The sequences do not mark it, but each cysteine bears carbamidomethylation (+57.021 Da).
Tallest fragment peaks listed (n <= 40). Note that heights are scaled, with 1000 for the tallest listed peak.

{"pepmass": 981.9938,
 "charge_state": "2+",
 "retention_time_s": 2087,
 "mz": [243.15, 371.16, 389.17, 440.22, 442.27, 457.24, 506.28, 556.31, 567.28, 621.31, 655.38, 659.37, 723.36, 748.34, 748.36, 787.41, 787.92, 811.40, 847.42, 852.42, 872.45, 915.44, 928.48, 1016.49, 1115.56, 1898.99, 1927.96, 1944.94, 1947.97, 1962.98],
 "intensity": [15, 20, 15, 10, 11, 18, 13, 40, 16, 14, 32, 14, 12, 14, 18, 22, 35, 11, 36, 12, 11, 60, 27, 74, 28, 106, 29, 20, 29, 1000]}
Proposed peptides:
1. KNDVVVTDQELTDAIM(+15.99)R (90%)
Elemental formula: C81H139N23O31S | Calculated mass: 1961.9728 Da | Backbone bonds with an ion: 6 of 16 | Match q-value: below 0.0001 | Protein: Trigger factor (tig, B8GX17) | Protein's organism: Caulobacter vibrioides
Fragment assignments: b2 (243.15), b4-17 (440.22), b4 (457.24), y4 (506.28), b5 (556.31), y5 (621.31), b6 (655.38), y15-17^2 (852.42), precursor (1962.98)
Probably co-isolated: TASEPVYVVTPEEAAAAEK, charge 2, m/z 981.49; its peaks: b4 (389.17), b8 (847.42), y9 (915.44), y10 (1016.49), y11 (1115.56)

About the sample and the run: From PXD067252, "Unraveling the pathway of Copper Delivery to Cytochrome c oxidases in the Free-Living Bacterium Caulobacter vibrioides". The sample is from Caulobacter vibrioides NA1000. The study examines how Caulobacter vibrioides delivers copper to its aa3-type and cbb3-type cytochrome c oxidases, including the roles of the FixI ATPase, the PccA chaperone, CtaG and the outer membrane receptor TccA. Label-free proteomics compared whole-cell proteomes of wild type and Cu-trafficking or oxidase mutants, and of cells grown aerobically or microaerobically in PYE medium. Digestion of the proteins employed trypsin. The mass spectrometer was timsTOF Pro.